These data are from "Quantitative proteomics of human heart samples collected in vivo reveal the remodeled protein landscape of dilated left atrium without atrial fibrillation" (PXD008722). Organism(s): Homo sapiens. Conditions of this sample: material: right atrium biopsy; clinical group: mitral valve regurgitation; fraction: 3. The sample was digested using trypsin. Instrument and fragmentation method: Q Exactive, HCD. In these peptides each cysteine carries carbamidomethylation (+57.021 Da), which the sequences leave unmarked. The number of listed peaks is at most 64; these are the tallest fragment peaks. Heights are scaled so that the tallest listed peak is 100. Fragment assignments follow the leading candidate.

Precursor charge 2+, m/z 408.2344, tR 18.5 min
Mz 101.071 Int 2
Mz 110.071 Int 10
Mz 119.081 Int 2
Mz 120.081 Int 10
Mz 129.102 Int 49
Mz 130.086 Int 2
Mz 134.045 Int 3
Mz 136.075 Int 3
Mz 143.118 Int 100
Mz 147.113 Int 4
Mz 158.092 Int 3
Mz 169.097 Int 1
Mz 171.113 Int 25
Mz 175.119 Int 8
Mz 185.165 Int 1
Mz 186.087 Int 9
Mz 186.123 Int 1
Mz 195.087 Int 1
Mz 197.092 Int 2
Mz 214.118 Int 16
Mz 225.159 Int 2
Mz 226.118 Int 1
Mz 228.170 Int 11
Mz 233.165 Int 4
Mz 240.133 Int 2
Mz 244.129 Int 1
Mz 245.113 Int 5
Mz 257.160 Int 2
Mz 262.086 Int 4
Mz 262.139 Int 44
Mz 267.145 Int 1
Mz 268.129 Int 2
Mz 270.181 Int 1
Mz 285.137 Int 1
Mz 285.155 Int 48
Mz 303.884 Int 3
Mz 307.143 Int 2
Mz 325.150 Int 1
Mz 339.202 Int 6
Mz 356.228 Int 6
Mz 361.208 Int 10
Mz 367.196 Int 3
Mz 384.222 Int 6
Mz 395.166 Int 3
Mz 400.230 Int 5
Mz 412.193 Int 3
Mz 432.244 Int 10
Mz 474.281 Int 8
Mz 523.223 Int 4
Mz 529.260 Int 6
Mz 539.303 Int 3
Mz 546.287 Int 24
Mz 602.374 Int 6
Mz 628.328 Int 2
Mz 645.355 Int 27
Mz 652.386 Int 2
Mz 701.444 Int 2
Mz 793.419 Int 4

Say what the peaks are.
- 143.118: a2
- 285.155: VNA internal
- 262.139: y2
- 645.355: y6
- 171.113: b2
- 546.287: y5
- 214.118: VN internal
- 228.170: VK internal
- 432.244: y4
- 361.208: y3
- 186.087: NA internal
- 529.260: y5-NH3
- 384.222: b4
- 356.228: a4
- 245.113: y2-NH3
- 158.092: NA-CO internal
- 367.196: b4-NH3
- 134.045: y1
- 628.328: y6-NH3
- 244.129: y2-H2O
- 186.123: VN-CO internal
- 270.181: b3

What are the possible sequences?
GIVNAVKD
Probability correct: 0.99
Other candidates: nothing close

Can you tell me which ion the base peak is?
That's a2 at m/z 143.118, in other words the first 2 residues (GI), charge 1+, minus CO.

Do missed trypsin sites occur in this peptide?
Number missed: 1, directly after K7.

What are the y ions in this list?
y1, y2, y3, y4, y5 and y6.

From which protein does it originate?
NADH dehydrogenase [ubiquinone] 1 alpha subcomplex subunit 9, mitochondrial (NDUFA9, Q16795), residues 248 to 255.